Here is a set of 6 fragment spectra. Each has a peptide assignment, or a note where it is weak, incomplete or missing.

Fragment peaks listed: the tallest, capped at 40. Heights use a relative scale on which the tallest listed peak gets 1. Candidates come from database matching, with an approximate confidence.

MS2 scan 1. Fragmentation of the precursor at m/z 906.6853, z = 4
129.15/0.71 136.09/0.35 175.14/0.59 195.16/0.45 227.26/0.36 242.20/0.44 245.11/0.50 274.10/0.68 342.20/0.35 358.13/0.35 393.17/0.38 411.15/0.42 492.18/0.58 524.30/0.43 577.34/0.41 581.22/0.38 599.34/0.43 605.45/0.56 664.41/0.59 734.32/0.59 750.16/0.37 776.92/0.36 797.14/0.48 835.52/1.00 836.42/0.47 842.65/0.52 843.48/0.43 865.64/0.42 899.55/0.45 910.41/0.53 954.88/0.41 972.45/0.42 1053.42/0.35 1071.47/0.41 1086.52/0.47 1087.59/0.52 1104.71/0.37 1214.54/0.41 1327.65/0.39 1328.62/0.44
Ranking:
1. ACVIHGTDLKDFT(ph)SEQIDEILQNHTEIVFAR with an M+1 precursor: 0.50
2. ACVIHGTDLKDFTS(ph)EQIDEILQNHTEIVFAR with an M+1 precursor: 0.45
These differ only in where the modification sits.
Protein match: Sodium/potassium-transporting ATPase subunit alpha-3 (Atp1a3, Q6PIC6)
Peak annotations (top candidate): 175.14 [y1 +R], 393.17 [y3 +FA], 492.18 [y4 +V], 605.45 [y5 +I], 734.32 [y6 +E], 835.52 [y7 +T], 972.45 [y8 +H], 1086.52 [y9 +N], 1214.54 [y10 +Q], 1327.65 [y11 +L], 899.55 [y15++], 1071.47 [y18++ +SEQ], 274.10 [b3 +ACV], 524.30 [b5 +IH], 581.22 [b6 +G], 797.14 [b8 +TD], 910.41 [b9 +L], 577.34 [b11++ +KD], 836.42 [y7 13C]

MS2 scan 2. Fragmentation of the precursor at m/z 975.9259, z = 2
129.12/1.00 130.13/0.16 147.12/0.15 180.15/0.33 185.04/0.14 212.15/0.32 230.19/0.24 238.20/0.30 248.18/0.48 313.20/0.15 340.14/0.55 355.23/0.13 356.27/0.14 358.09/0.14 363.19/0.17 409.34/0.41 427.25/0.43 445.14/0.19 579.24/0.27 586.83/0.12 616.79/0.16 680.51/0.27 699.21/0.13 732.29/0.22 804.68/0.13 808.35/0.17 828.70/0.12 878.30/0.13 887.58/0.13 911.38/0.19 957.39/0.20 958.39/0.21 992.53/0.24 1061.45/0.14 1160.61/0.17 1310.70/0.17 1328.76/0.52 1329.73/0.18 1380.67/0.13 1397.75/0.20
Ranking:
1. AGTKS(ph)PAVS(ph)PSKTSEDTK: 0.80
2. AGT(ph)KSPAVS(ph)PSKTSEDTK: 0.15
These differ only in where the modification sits.
Protein match: Beta-adducin (Add2, Q9QYB8)
Peak annotations (top candidate): 147.12 [y1 +K], 248.18 [y2 +T], 363.19 [y3 +D], 579.24 [y5 +SE], 680.51 [y6 +T], 808.35 [y7 +K], 992.53 [y9 +PS], 129.12 [b2 +AG], 230.19 [b3 +T], 1061.45 [y10-H3PO4], 1160.61 [y11-H3PO4], 1328.76 [y13-H3PO4], 212.15 [b3-H2O], 340.14 [b4-H2O], 427.25 [b5-H3PO4], 958.39 [b10-H3PO4]

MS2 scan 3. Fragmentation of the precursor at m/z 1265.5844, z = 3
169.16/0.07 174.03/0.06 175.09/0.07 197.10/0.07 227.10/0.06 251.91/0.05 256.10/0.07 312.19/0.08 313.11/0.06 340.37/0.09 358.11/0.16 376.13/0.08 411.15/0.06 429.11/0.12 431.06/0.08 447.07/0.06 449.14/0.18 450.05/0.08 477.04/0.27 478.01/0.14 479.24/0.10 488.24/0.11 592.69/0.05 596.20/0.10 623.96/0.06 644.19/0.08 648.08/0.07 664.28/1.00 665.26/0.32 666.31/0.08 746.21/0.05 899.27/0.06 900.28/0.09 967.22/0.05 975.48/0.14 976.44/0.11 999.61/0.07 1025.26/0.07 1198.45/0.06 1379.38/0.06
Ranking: unidentified

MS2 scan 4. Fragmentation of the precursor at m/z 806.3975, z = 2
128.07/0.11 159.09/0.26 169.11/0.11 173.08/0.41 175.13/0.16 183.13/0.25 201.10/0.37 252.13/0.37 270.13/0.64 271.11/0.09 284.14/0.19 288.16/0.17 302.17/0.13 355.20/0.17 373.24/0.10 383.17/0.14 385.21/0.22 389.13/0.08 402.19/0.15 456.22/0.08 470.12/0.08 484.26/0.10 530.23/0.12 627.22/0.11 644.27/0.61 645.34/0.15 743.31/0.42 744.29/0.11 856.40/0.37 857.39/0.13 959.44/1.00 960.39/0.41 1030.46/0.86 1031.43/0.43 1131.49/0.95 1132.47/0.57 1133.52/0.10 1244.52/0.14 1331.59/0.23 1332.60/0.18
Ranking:
1. VTS(ph)LTACLVNQNLR: 0.75
2. VT(ph)SLTACLVNQNLR: 0.25
These differ only in where the modification sits.
Protein match: Thy-1 membrane glycoprotein (Thy1, P01831)
Peak annotations (top candidate): 175.13 [y1 +R], 288.16 [y2 +L], 402.19 [y3 +N], 530.23 [y4 +Q], 644.27 [y5 +N], 743.31 [y6 +V], 856.40 [y7 +L], 959.44 [y8 +C], 1030.46 [y9 +A], 1131.49 [y10 +T], 1244.52 [y11 +L], 201.10 [b2 +VT], 385.21 [y3-NH3], 627.22 [y5-NH3], 183.13 [b2-H2O], 383.17 [b4-H3PO4], 484.26 [b5-H3PO4], 173.08 [a2], 270.13 [y2-H2O or b3-H3PO4], 645.34 [y5 13C], 744.29 [y6 13C], 857.39 [y7 13C], 960.39 [y8 13C], 1031.43 [y9 13C], 1132.47 [y10 13C]

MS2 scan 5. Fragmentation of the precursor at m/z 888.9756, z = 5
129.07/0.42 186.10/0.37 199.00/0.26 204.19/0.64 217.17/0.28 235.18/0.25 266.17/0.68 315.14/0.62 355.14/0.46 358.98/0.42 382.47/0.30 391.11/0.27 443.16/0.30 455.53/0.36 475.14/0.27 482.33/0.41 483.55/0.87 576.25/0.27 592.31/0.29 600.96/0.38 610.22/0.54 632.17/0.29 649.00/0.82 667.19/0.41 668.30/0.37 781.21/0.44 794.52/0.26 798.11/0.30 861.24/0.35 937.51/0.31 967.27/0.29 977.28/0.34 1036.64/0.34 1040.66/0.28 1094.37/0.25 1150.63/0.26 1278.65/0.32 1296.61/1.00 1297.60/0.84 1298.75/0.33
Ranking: no reliable match

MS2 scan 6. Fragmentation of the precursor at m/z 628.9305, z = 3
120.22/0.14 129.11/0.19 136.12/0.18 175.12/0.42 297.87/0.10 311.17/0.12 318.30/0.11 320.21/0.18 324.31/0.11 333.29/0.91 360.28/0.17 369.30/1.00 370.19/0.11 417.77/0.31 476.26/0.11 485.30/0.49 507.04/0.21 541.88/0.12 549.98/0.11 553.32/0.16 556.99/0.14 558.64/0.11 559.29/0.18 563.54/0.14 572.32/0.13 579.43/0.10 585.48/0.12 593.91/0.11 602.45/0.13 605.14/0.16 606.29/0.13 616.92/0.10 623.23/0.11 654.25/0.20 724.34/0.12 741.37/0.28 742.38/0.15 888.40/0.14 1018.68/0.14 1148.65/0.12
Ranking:
1. S(ph)SFGYDPYFSTSYKR: 0.55
2. SS(ph)FGYDPYFSTSYKR: 0.45
These differ only in where the modification sits.
Protein match: Neurofilament light polypeptide (Nefl, P08551)
Peak annotations (top candidate): 175.12 [y1 +R], 553.32 [y4 +SYK], 654.25 [y5 +T], 741.37 [y6 +S], 888.40 [y7 +F], 1148.65 [y9 +PY], 476.26 [y11+++ +YD], 417.77 [b7++], 724.34 [y6-NH3], 136.12 [imm. Y]

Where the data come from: Biological source: Mus musculus. Acquisition instrument: Orbitrap Fusion Lumos. MS2 resolution: low (0.5 m/z tolerance).